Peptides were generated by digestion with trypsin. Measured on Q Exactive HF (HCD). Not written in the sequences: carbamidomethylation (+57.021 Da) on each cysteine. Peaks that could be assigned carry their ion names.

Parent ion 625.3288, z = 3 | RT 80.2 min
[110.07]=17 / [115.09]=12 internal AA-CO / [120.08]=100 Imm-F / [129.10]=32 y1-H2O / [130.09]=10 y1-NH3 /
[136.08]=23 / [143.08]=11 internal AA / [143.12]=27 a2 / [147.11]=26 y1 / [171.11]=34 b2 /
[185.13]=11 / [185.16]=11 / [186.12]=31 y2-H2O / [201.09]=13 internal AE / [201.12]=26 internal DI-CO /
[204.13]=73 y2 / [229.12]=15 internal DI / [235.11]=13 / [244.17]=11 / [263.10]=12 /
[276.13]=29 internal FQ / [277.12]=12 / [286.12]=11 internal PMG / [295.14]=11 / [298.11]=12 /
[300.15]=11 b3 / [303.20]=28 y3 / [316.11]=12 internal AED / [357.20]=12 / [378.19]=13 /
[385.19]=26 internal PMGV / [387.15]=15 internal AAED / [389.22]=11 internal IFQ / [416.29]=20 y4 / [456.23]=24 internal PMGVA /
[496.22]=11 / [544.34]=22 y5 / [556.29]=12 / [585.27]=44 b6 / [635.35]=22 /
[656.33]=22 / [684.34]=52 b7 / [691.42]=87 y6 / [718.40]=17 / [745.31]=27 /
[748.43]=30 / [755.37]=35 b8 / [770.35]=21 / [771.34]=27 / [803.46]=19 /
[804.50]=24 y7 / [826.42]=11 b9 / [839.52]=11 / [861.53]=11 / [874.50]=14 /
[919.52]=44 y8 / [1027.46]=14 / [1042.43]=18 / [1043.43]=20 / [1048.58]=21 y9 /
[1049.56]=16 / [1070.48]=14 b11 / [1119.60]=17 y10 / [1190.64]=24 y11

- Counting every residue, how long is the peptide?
  18 residues long.

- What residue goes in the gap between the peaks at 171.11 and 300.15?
  gap=129.04; residue=glutamate (E); residue mass=129.04

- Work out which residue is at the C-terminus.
  K, lysine.

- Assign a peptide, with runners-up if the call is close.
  {"VAEPMGVAAEDIFQLVGK": "99%"}

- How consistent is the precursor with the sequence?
  Theoretical m/z = 625.3291, thus error = -0.5 ppm.

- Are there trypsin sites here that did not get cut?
  No missed sites.

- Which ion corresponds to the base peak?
  For m/z 120.08, the assignment is Imm-F: the immonium ion of phenylalanine.

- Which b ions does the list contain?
  b2, b3, b6, b7, b8, b9 and b11.